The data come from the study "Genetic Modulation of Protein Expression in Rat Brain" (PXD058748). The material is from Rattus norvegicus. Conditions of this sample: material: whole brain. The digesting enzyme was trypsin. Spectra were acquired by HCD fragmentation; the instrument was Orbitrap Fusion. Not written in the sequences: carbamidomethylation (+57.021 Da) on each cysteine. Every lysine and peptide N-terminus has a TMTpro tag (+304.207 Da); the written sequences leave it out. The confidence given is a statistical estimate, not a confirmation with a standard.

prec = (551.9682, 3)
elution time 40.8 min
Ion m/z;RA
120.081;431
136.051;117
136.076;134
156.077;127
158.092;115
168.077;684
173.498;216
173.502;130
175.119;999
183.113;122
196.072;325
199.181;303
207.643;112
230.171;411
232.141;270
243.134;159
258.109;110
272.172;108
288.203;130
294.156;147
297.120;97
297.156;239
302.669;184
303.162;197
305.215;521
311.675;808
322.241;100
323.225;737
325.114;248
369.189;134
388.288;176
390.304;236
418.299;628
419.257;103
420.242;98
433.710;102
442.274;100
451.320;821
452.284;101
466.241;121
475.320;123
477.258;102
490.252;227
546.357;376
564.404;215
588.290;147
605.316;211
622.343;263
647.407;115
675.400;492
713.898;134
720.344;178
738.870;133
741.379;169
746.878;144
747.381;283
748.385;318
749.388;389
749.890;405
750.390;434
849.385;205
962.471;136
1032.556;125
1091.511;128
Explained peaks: 175.119 y1+, 622.343 y4+, 311.675 y4++, 369.189 y5++, 433.710 y6++, 490.252 y7++, 418.299 b1+, 546.357 b2+, 675.400 b3+, 1032.556 b6+, 158.092 y1-NH3+, 477.258 y3-NH3+, 605.316 y4-NH3+, 303.162 y4-NH3++, 720.344 y5-NH3+, 849.385 y6-NH3+, 962.471 y7-NH3+, 1091.511 y8-NH3+, 390.304 a1+, 647.407 a3+, 136.076 imm. Y, 305.215 tag ion
Rank 1: LQELEDQYRR
Chance of being right: 99%
PTMs: only the fixed ones
Formula: C65[13C]7H117N19[15N]2O23
Calculated monoisotopic mass: 1652.8807 Da
Explained intensity: 39%
Cleavages seen: 7 of 9
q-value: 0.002
Protein match: Kinesin-like protein KIF1A (Kif1a, F1M4A4)
Order taken from the database: Q7-R9